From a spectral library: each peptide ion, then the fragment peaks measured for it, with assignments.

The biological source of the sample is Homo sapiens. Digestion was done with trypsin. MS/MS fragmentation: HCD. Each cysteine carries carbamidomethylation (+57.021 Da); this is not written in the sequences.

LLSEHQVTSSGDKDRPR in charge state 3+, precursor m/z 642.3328
110.072	5	immonium H
129.102	5	?
175.119	6	y1
199.180	45	a2
210.519	6	?
214.640	23	y3 2+
227.175	21	b2
272.172	7	y2
314.208	6	b3
336.201	20	y5 2+
428.274	9	y3
494.918	25	?
531.929	7	?
538.269	6	?
550.273	6	?
559.780	12	y10 2+
560.943	6	?
566.943	65	y15 3+
572.319	7	?
580.311	6	b5
593.851	5	?
604.638	37	y16 3+
609.313	17	y11 2+
624.314	6	?
630.658	8	?
632.814	6	?
633.318	8	?
636.332	24	parent-H2O 3+
664.830	6	y12-NH3 2+
671.399	6	y5
673.346	29	y12 2+
708.365	5	b6
741.877	34	y13 2+
806.395	14	y14 2+
834.421	6	?
840.909	7	y15-H2O 2+
841.407	11	y15-NH3 2+
849.911	100	y15 2+
884.947	6	?
906.449	10	y16 2+
Confidence in the match: almost certain, 99%